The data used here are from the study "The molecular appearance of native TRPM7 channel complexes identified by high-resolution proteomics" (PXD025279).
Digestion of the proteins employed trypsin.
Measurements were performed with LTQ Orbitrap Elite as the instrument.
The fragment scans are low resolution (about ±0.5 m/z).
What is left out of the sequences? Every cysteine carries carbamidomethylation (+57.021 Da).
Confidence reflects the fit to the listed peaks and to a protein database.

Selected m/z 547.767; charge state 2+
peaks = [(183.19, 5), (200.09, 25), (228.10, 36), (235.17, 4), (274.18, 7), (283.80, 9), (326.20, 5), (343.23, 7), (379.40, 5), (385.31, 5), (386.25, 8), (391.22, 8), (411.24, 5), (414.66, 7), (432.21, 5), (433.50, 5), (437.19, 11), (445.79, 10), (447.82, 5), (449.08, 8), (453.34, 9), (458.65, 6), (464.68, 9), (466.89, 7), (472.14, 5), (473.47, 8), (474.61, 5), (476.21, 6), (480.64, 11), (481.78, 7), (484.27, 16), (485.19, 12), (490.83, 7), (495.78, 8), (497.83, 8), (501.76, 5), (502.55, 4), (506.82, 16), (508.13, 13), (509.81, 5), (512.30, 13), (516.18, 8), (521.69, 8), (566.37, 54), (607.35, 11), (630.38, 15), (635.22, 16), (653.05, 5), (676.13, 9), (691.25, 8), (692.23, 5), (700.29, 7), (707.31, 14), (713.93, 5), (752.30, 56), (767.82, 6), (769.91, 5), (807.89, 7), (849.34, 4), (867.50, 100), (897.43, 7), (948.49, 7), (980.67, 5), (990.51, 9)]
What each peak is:
| m/z | ion |
|---|---|
| 867.50 | y6 |
| 752.30 | y5 |
| 566.37 | y4 |
| 228.10 | b2 |
| 200.09 | a2 |
| 512.30 | b4-NH3 |
| 283.80 | y4++ |
| 386.25 | y3-NH3 |
| 343.23 | b3 |
| 490.83 | y7++ |
| 948.49 | b7 |
| 385.31 | y3-H2O |
| 326.20 | b3-NH3 |
| 849.34 | y6-H2O |
Sequences that fit:
#1 NLDWYQQK - secure
Modifications: none | Molecular formula: C50H71N13O15 | Theoretical neutral mass: 1093.5193 Da | Explained intensity: 46% | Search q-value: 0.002 | Measured neutral mass: 1093.519 Da | Order taken from the database: Y5-Q7